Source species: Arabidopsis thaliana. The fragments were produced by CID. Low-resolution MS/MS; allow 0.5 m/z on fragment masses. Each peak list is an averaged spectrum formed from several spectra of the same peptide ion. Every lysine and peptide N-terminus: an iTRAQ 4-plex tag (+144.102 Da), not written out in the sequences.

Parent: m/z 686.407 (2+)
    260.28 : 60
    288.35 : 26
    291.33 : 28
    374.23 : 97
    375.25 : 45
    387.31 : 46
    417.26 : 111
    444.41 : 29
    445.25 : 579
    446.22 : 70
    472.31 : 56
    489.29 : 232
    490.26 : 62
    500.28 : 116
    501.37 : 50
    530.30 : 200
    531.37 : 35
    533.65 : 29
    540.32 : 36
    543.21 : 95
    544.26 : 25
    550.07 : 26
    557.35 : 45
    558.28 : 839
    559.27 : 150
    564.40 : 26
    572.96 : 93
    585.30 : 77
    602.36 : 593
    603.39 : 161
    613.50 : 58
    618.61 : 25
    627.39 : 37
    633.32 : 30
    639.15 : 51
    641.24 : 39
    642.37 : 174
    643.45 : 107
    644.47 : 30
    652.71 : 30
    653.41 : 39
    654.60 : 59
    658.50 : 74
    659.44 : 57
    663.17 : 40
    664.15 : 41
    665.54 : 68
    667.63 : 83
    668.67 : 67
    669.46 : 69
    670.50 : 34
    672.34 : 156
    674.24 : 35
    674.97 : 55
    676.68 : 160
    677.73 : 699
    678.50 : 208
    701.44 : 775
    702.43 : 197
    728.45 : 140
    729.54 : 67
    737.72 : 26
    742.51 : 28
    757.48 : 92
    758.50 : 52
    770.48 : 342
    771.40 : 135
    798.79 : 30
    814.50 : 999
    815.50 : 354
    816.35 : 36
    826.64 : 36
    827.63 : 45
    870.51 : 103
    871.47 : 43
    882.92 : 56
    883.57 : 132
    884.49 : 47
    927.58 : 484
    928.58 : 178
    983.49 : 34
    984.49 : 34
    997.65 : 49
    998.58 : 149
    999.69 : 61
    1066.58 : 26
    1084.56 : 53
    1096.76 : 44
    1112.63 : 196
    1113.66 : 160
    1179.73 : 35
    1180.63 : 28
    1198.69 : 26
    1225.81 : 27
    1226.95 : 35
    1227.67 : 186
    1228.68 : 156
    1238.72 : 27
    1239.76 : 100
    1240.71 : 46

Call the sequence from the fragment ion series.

In neutral form, the 2+ precursor at m/z 686.407 has a mass of 1370.799 Da.

Reading from the C-terminal end, the y series starts at water plus a proton (19.018):
y? 375.25: +356.23 = an open gap
y? 489.29: +114.04 = N
y? 602.36: +113.07 = L/I
y? 701.44: +99.08 = V
y? 814.50: +113.06 = L/I
y? 927.58: +113.08 = L/I
y? 998.58: +71.00 = A
y? 1112.63: +114.05 = N
Gap from the last y ion to MH+: 259.18 = D with the terminal +144.10

Reading from the N-terminal end, the b series starts at a proton (1.007):
b2 374.23: +373.22 = a mass that would fit D + N, or Q + T, after taking off the terminal +144.10
b3 445.25: +71.02 = A
b4 558.28: +113.03 = L/I
b6 770.48: +212.20 = a mass that would fit D + P, or L/I + V
b7 883.57: +113.09 = L/I
b8 997.65: +114.08 = N
b9 1084.56: +86.91 = S
Subtract the last b ion from the whole peptide (MH+, less water): 269.24 = a mass that would fit L/I + R

The steps fix DNALLVLNS[269.24], where a mass stands for residues that they leave open. L is written for L/I.

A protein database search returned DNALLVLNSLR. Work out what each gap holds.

269.24 = LR (calculated 269.185)
Its calculated mass is 1370.800 Da, and the precursor gives 1370.799.

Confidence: confident, 99%
Fragment assignments: 814.50 [y7+], 558.28 [b4+], 701.44 [y6+], 677.73 [precursor-H2O++], 602.36 [y5+], 445.25 [b3+], 927.58 [y8+], 815.50 [y7+ iso1], 770.48 [b6+], 489.29 [y4+], 530.30 [a4+], 702.43 [y6+ iso1], 1112.63 [y10+], 928.58 [y8+ iso1], 603.39 [y5+ iso1], 1113.66 [y10+ iso1], 559.27 [b4+ iso1], 998.58 [y9+], 771.40 [b6+ iso1], 883.57 [b7+], 500.28 [y9++], 417.26 [a3+], 374.23 [b2+], 585.30 [y5-NH3+], 446.22 [b3+ iso1], 490.26 [y4+ iso1], 999.69 [y9+ iso1], 472.31 [y4-NH3+], 1084.56 [b9+], 997.65 [b8+], 884.49 [b7+ iso1], 375.25 [y3+], 653.41 [b5-H2O+], 540.32 [b4-H2O+], 1179.73 [b10-H2O+], 1066.58 [b9-H2O+]